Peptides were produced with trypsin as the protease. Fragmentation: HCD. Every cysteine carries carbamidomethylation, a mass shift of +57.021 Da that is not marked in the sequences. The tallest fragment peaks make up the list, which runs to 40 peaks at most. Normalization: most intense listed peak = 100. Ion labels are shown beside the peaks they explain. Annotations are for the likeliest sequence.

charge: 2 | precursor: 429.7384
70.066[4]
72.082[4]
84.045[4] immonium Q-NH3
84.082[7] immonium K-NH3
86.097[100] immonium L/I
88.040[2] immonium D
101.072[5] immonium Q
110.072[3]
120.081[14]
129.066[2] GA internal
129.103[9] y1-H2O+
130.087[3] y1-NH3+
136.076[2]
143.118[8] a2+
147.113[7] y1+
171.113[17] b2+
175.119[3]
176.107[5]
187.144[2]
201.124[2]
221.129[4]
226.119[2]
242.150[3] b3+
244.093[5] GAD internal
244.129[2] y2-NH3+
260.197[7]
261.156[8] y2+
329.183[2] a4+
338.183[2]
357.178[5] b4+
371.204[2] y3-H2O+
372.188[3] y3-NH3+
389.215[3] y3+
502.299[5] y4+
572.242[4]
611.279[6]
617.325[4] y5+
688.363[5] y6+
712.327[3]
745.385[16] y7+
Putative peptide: LGADLQNK
Confidence: 0.99
Modified residues: none | Chemical formula: C36H63N11O13 | Precursor mass error: +1.8 ppm | Backbone bonds with an ion: 7 of 7 | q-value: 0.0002 | Observed mass: 857.462 Da | Order not fixed by the main ion series: none